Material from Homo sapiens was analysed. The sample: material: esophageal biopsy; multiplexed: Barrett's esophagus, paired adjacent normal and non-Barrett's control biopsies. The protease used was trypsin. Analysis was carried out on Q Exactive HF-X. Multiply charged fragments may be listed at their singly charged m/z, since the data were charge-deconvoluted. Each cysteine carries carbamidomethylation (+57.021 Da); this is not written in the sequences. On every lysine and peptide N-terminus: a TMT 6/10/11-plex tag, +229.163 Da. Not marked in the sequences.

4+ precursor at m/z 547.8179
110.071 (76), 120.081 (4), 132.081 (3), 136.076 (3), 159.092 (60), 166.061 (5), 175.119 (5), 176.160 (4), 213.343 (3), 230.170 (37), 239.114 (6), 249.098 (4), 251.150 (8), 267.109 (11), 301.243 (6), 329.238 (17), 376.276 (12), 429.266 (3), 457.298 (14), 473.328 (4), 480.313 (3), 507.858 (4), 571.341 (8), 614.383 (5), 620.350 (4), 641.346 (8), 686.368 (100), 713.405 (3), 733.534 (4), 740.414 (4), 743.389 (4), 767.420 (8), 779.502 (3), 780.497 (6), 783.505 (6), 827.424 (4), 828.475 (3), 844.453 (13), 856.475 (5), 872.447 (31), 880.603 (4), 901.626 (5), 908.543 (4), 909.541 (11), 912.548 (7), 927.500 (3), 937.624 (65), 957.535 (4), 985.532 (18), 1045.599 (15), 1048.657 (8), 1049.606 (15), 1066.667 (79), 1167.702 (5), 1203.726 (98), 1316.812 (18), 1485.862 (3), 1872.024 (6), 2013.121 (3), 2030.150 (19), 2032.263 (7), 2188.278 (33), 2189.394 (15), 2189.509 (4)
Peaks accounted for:
mz,ion
376.276,y1+ +K
733.534,y2+ +K
880.603,y3+ +F
937.624,y4+ +G
1066.667,y5+ +E
1203.726,y6+ +H
1316.812,y7+ +L
329.238,b1+ +V
457.298,b2+ +Q
571.341,b3+ +N
686.368,b4+ +D
872.447,b5+ +W
985.532,b6+ +L
1048.657,y5-H2O+
1485.862,y8-NH3+
301.243,a1+
844.453,a5+
957.535,a6+
239.114,int HE-CO
249.098,int HE-H2O
251.150,int LH
267.109,int HE
110.071,Imm-H
120.081,Imm-F
159.092,Imm-W
230.170,intact tag
What it could be: {"VQNDWLHEGFKK": "99%"}
Mods: only the fixed ones
Calculated monoisotopic mass: 2187.2409 Da
Precursor mass error: +0.7 ppm
Bond coverage: 11 of 11
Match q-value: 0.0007
Taxon: Homo sapiens
Measured neutral mass: 2187.242 Da
Order taken from the database: none